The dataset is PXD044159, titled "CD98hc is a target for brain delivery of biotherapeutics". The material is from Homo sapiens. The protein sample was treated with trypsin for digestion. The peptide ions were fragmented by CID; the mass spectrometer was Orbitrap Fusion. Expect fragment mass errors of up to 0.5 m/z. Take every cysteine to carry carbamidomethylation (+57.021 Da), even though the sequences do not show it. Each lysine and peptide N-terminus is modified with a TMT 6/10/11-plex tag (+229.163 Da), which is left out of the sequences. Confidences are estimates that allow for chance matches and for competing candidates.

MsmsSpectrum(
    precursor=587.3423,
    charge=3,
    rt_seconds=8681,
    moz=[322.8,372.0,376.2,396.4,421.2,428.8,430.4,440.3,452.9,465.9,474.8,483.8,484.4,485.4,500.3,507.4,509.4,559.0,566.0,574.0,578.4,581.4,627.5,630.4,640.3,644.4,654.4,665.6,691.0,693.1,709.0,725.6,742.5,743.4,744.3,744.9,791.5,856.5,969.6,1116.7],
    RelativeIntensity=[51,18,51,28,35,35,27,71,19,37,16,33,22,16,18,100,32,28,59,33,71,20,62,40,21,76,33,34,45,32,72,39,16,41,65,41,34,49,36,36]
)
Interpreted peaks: 322.8 [y3 2+] | 376.2 [y1] | 396.4 [y4 2+ or b2-H2O] | 428.8 [b6 2+] | 452.9 [y5 2+] | 507.4 [y2] | 509.4 [y6 2+] | 559.0 [b8 2+] | 566.0 [y7 2+] | 581.4 [precursor-H2O 3+] | 627.5 [b9 2+] | 630.4 [b4] | 644.4 [y3] | 693.1 [b10 2+] | 743.4 [b5] | 791.5 [y4] | 856.5 [b6] | 969.6 [b7] | 1116.7 [b8]
Leading candidate: SPTDILLFHMK, confident, 99%
Mods: only the fixed ones; Formula: C76[13C]8H136N16[15N]2O20S; Mass error: -3.3 ppm; Explained intensity: 52%; Cleavages seen: 7 of 10; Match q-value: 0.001; From protein: Collagen alpha-2(VI) chain (COL6A2, P12110); Residues: 61-71; Taxon: Homo sapiens; Measured neutral mass: 1759.005 Da; Specificity: one end was not made by the enzyme; Order taken from the database: S1-D4